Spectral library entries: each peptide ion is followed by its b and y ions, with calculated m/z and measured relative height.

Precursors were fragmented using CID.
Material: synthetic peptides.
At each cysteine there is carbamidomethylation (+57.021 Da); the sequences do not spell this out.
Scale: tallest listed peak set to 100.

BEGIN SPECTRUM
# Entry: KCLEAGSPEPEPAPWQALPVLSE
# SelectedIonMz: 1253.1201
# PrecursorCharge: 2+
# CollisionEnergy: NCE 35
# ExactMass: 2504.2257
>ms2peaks
1. 1974.981 6 <y19>
2. 1961.943 100 <b18>
3. 1903.944 7 <y18>
4. 1848.859 17 <b17>
5. 1846.922 3 <y17>
6. 1777.821 15 <b16>
7. 1759.890 29 <y16>
8. 1662.837 4 <y15>
9. 1649.763 7 <b15>
10. 1533.795 49 <y14>
11. 1463.683 4 <b14>
12. 1436.742 2 <y13>
13. 1366.631 52 <b13>
14. 1307.699 31 <y12>
15. 1295.594 5 <b12>
16. 1210.647 18 <y11>
17. 1198.541 60 <b11>
18. 1179.594 86 <b22++>
19. 1139.609 43 <y10>
20. 1136.078 28 <b21++>
21. 1079.536 25 <b20++>
22. 1069.498 19 <b10>
23. 1042.557 9 <y9>
24. 981.475 38 <b18++>
25. 972.445 58 <b9>
26. 924.933 8 <b17++>
27. 889.414 20 <b16++>
28. 856.477 8 <y8>
29. 843.403 8 <b8>
30. 825.385 4 <b15++>
31. 746.350 26 <b7>
32. 732.345 9 <b14++>
33. 728.419 9 <y7>
34. 659.318 7 <b6>
35. 657.382 13 <y6>
36. 648.300 4 <b12++>
37. 602.297 11 <b5>
38. 544.298 52 <y5>
39. 531.260 4 <b4>
40. 447.245 2 <y4>
41. 402.217 1 <b3>
END SPECTRUM

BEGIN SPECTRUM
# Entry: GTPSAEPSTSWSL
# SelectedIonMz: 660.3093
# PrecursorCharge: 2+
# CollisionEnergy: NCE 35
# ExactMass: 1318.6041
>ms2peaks
1. 1188.517 2 <b12>
2. 1161.542 3 <y11>
3. 1101.485 8 <b11>
4. 1064.490 1 <y10>
5. 977.457 4 <y9>
6. 915.405 2 <b10>
7. 906.420 17 <y8>
8. 828.373 2 <b9>
9. 777.378 100 <y7>
10. 727.326 2 <b8>
11. 680.325 1 <y6>
12. 640.294 5 <b7>
13. 593.293 5 <y5>
14. 543.241 52 <b6>
15. 492.245 2 <y4>
16. 414.198 5 <b5>
17. 405.213 2 <y3>
18. 343.161 4 <b4>
19. 256.129 1 <b3>
20. 219.134 4 <y2>
END SPECTRUM

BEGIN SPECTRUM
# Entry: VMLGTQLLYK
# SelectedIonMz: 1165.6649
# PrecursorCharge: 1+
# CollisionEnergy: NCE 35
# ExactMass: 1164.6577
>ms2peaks
1. 1066.597 9 <y9>
2. 1019.559 73 <b9>
3. 935.556 100 <y8>
4. 856.496 59 <b8>
5. 822.472 50 <y7>
6. 765.451 20 <y6>
7. 743.412 84 <b7>
8. 664.403 30 <y5>
9. 630.328 32 <b6>
10. 536.344 68 <y4>
11. 502.269 5 <b5>
12. 423.260 13 <y3>
13. 401.222 3 <b4>
14. 344.200 6 <b3>
END SPECTRUM

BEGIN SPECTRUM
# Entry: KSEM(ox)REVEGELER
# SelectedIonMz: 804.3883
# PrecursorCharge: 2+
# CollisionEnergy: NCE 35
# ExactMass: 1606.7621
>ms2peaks
1. 1479.674 4 <y12>
2. 1433.658 64 <b12>
3. 1392.642 4 <y11>
4. 1304.615 5 <b11>
5. 1263.600 10 <y10>
6. 1191.531 29 <b10>
7. 1116.564 9 <y9>
8. 1062.488 3 <b9>
9. 1005.467 49 <b8>
10. 960.463 18 <y8>
11. 876.424 7 <b7>
12. 831.421 17 <y7>
13. 777.356 25 <b6>
14. 740.341 81 <y12++>
15. 732.352 15 <y6>
16. 717.332 27 <b12++>
17. 696.825 41 <y11++>
18. 648.313 9 <b5>
19. 632.304 94 <y10++>
20. 603.310 100 <y5>
21. 596.269 6 <b10++>
22. 558.786 6 <y9++>
23. 546.288 3 <y4>
24. 503.237 3 <b8++>
25. 492.212 4 <b4>
26. 438.716 1 <b7++>
27. 417.246 38 <y3>
28. 389.182 3 <b6++>
29. 345.177 3 <b3>
30. 304.162 2 <y2>
END SPECTRUM

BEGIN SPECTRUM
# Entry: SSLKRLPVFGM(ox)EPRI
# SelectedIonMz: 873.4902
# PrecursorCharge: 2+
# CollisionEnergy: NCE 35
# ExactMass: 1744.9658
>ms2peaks
1. 1458.825 1 <y12>
2. 1458.777 1 <b13>
3. 1361.725 64 <b12>
4. 1330.730 1 <y11>
5. 1232.682 2 <b11>
6. 1174.629 16 <y10>
7. 1085.647 2 <b10>
8. 1061.545 20 <y9>
9. 1028.625 6 <b9>
10. 964.492 1 <y8>
11. 881.557 3 <b8>
12. 865.424 31 <y7>
13. 807.943 21 <b14++>
14. 782.488 3 <b7>
15. 729.916 5 <y12++>
16. 718.355 4 <y6>
17. 685.436 12 <b6>
18. 681.366 2 <b12++>
19. 665.869 6 <y11++>
20. 661.334 1 <y5>
21. 572.352 17 <b5>
22. 543.327 2 <b10++>
23. 531.276 1 <y9++>
24. 514.298 4 <y4>
25. 441.282 1 <b8++>
26. 433.215 1 <y7++>
27. 416.250 1 <b4>
28. 385.256 100 <y3>
29. 288.203 1 <y2>
30. 288.155 1 <b3>
END SPECTRUM

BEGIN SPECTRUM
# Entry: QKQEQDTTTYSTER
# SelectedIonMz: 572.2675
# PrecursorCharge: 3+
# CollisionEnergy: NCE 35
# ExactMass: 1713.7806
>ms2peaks
1. 1201.533 1 <y10>
2. 1073.475 3 <y9>
3. 1060.491 3 <b9>
4. 959.443 9 <b8>
5. 958.448 8 <y8>
6. 858.395 17 <b7>
7. 857.400 29 <y7>
8. 793.868 2 <y13++>
9. 770.842 3 <b13++>
10. 757.348 26 <b6>
11. 756.352 68 <y6>
12. 729.821 6 <y12++>
13. 706.320 2 <b12++>
14. 665.792 1 <y11++>
15. 655.305 100 <y5>
16. 642.321 3 <b5>
17. 612.281 21 <b10++>
18. 601.270 3 <y10++>
19. 530.749 22 <b9++>
20. 514.262 6 <b4>
21. 492.241 83 <y4>
22. 480.225 29 <b8++>
23. 429.701 18 <b7++>
24. 405.209 22 <y3>
25. 385.219 2 <b3>
26. 379.177 14 <b6++>
27. 378.680 14 <y6++>
28. 328.156 8 <y5++>
29. 321.664 1 <b5++>
30. 304.162 6 <y2>
31. 257.161 1 <b2>
32. 246.624 1 <y4++>
33. 203.108 2 <y3++>
34. 193.113 1 <b3++>
35. 175.119 2 <y1>
END SPECTRUM

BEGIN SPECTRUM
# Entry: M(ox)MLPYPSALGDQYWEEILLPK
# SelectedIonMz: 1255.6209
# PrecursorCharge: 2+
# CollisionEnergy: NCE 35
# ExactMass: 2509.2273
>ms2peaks
1. 1927.824 1 <b16>
2. 1858.958 44 <y16>
3. 1798.781 1 <b15>
4. 1761.906 3 <y15>
5. 1674.874 5 <y14>
6. 1669.739 2 <b14>
7. 1603.837 11 <y13>
8. 1490.753 20 <y12>
9. 1483.660 2 <b13>
10. 1433.731 4 <y11>
11. 1320.596 2 <b12>
12. 1318.704 7 <y10>
13. 1192.538 5 <b11>
14. 1190.646 4 <y9>
15. 1116.583 32 <y19++>
16. 1077.511 3 <b10>
17. 1060.041 100 <y18++>
18. 1027.582 6 <y8>
19. 1020.489 10 <b9>
20. 1011.515 3 <y17++>
21. 929.983 28 <y16++>
22. 907.405 5 <b8>
23. 881.457 1 <y15++>
24. 841.503 2 <y7>
25. 836.368 1 <b7>
26. 802.422 1 <y13++>
27. 749.336 1 <b6>
28. 745.880 1 <y12++>
29. 717.369 1 <y11++>
30. 712.460 1 <y6>
31. 652.283 11 <b5>
32. 583.418 1 <y5>
33. 489.220 1 <b4>
34. 470.334 3 <y4>
35. 392.167 9 <b3>
36. 357.250 1 <y3>
END SPECTRUM

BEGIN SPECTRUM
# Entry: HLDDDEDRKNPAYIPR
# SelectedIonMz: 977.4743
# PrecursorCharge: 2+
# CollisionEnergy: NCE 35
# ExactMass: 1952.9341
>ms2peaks
1. 1779.830 1 <b15>
2. 1682.777 8 <b14>
3. 1588.771 1 <y13>
4. 1569.693 3 <b13>
5. 1473.745 6 <y12>
6. 1406.630 2 <b12>
7. 1358.718 12 <y11>
8. 1335.592 1 <b11>
9. 1238.540 6 <b10>
10. 1229.675 6 <y10>
11. 1124.497 7 <b9>
12. 1114.648 48 <y9>
13. 996.402 4 <b8>
14. 958.547 21 <y8>
15. 908.945 5 <y15++>
16. 890.418 2 <b15++>
17. 840.301 53 <b7>
18. 830.452 17 <y7>
19. 794.889 100 <y13++>
20. 737.376 65 <y12++>
21. 725.274 7 <b6>
22. 716.409 25 <y6>
23. 679.862 51 <y11++>
24. 619.356 2 <y5>
25. 615.341 15 <y10++>
26. 596.231 16 <b5>
27. 557.828 24 <y9++>
28. 548.319 2 <y4>
29. 481.204 7 <b4>
30. 479.777 1 <y8++>
31. 385.256 3 <y3>
32. 366.177 2 <b3>
33. 272.172 1 <y2>
END SPECTRUM

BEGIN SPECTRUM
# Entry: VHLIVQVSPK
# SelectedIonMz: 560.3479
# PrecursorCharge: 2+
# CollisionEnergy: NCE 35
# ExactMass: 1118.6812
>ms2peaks
1. 1020.620 1 <y9>
2. 973.583 1 <b9>
3. 883.561 100 <y8>
4. 876.530 6 <b8>
5. 789.498 9 <b7>
6. 770.477 48 <y7>
7. 690.430 4 <b6>
8. 657.393 25 <y6>
9. 562.371 1 <b5>
10. 510.814 42 <y9++>
11. 487.295 1 <b9++>
12. 463.303 10 <b4>
13. 442.284 1 <y8++>
14. 438.769 1 <b8++>
15. 430.266 3 <y4>
16. 395.253 1 <b7++>
17. 385.742 1 <y7++>
18. 350.219 38 <b3>
19. 331.198 9 <y3>
20. 329.200 1 <y6++>
21. 281.689 1 <b5++>
22. 279.666 1 <y5++>
23. 244.166 5 <y2>
24. 237.135 47 <b2>
END SPECTRUM

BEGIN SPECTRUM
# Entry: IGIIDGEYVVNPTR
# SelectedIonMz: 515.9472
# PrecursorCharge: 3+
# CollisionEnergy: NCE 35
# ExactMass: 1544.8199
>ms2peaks
1. 1173.615 1 <b11>
2. 1059.572 9 <b10>
3. 977.505 1 <y8>
4. 960.504 72 <b9>
5. 861.435 48 <b8>
6. 848.462 2 <y7>
7. 716.875 7 <y13++>
8. 698.372 17 <b7>
9. 688.364 7 <y12++>
10. 685.399 69 <y6>
11. 631.822 18 <y11++>
12. 586.331 44 <y5>
13. 575.280 11 <y10++>
14. 569.329 13 <b6>
15. 517.767 1 <y9++>
16. 489.256 16 <y8++>
17. 487.262 100 <y4>
18. 424.735 6 <y7++>
19. 397.281 14 <b4>
20. 373.219 56 <y3>
21. 343.203 41 <y6++>
22. 293.669 23 <y5++>
23. 284.197 12 <b3>
24. 276.167 10 <y2>
25. 244.135 7 <y4++>
26. 187.113 8 <y3++>
27. 175.119 9 <y1>
28. 171.113 4 <b2>
END SPECTRUM